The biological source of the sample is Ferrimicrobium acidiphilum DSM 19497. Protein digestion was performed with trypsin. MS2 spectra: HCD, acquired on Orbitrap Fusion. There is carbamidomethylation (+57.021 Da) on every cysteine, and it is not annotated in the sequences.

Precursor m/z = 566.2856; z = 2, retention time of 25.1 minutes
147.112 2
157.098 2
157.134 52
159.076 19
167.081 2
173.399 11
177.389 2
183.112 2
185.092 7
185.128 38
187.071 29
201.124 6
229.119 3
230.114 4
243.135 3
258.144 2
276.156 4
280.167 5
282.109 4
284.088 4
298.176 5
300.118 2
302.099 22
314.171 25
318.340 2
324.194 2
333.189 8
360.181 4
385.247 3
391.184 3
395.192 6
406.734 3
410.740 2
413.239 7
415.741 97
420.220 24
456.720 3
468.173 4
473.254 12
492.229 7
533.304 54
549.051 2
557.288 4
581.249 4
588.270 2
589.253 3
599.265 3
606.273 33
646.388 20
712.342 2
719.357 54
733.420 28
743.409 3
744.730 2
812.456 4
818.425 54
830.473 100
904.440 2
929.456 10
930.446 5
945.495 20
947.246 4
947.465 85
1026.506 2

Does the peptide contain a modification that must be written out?
No, nothing to report.

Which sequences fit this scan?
{"DADPSIISGTR": 0.99}

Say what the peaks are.
internal-PS-CO = 157.098; a(2) = 159.076; internal-PS-H2O = 167.081; internal-SI-H2O = 183.112; internal-PS = 185.092; b(2) = 187.071; internal-SI = 201.124; internal-ISG = 258.144; internal-PSI-H2O = 280.167; internal-DPS-H2O = 282.109; b(3)-H2O = 284.088; internal-PSI = 298.176; internal-DPS = 300.118; b(3) = 302.099; y(3) = 333.189; y(8)-H2O(2+) = 406.734; y(8)(2+) = 415.741; y(4) = 420.220; b(5)-H2O = 468.173; y(9)(2+) = 473.254; y(5) = 533.304; b(6) = 599.265; y(6) = 646.388; y(7) = 733.420; y(8)-H2O = 812.456; y(8) = 830.473; y(9) = 945.495

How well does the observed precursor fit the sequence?
By calculation the m/z is 566.2857, which means an error of -0.1 ppm.

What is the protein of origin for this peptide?
Ketol-acid reductoisomerase (NADP(+)) (ilvC, A0A0D8FW30), residues 9 to 19.